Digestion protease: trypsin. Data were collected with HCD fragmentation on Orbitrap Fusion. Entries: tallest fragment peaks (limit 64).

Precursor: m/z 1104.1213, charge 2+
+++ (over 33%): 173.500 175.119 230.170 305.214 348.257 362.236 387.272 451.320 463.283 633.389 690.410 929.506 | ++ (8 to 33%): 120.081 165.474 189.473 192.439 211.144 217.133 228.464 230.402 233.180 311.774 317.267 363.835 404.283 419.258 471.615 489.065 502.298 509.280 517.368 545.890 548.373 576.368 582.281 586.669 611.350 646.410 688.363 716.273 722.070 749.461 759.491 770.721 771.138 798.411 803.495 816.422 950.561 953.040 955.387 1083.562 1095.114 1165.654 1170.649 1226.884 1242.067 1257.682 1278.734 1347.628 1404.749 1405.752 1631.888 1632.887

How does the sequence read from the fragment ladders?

The precursor appears at m/z 1104.1213 with charge 2+; its neutral mass is 2206.228 Da.

From the C-terminus, the y series, with water plus one proton (19.018) as its origin:
y1 175.119: +156.101 = R
y3 387.272: +212.153 = possibly L/I + V
y4 502.298: +115.026 = D
y 688.363: +186.065 = possibly W, or A + D, or E + G
y 816.422: +128.059 = Q
y 929.506: +113.084 = L/I
y 1170.649: +241.143 = possibly L/I + Q
y 1257.682: +87.033 = S
y 1404.749: +147.067 = F
y 1631.888: +227.139 = possibly A + R, or L/I + N, or Q + V
Subtracting the last y ion from MH+: 575.35 = possibly D + R, after taking off the terminal +304.21

From the N-terminus, the b series, with one proton (1.007) as its origin:
b1 362.236: +361.229 = G with the terminal +304.21
b2 463.283: +101.047 = T
b3 576.368: +113.085 = L/I
b4 633.389: +57.021 = G
b5 690.410: +57.021 = G
b6 803.495: +113.085 = L/I
b7 950.561: +147.066 = F
b9 1165.654: +215.093 = possibly N + T, or Q + S
b10 1278.734: +113.080 = L/I

b 1165.654 plus y 1170.649 differs from the neutral mass plus two protons by 128.06 = Q

So far the sequence reads (tmtpro)-GTLGGLFSQLLQ{186.065}D{212.153}R, with masses in place of the unread parts. Each L may be isoleucine.

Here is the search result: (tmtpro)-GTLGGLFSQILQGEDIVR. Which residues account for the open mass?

186.065 Da is GE, whose residues add up to 186.064.
212.153 Da is IV, whose residues add up to 212.152.
Calculated mass 2206.228 Da; observed 2206.228 Da.

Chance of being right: 99%
Fragment assignments: y1 +R = 175.119, y3 +IV = 387.272, y4 +D = 502.298, y6 +GE = 688.363, y7 +Q = 816.422, y8 +L = 929.506, y10 +QI = 1170.649, y11 +S = 1257.682, y12 +F = 1404.749, y15 +GGL = 1631.888, b1 +(tmtpro)-G = 362.236, b2 +T = 463.283, b3 +L = 576.368, b4 +G = 633.389, b5 +G = 690.410, b6 +L = 803.495, b7 +F = 950.561, b9 +SQ = 1165.654, b10 +I = 1278.734, y7-H2O = 798.411, a3 = 548.373, parent-H2O++ = 1095.114, immonium F = 120.081, intact tag = 305.214, y12 isotope = 1405.752, y15 isotope = 1632.887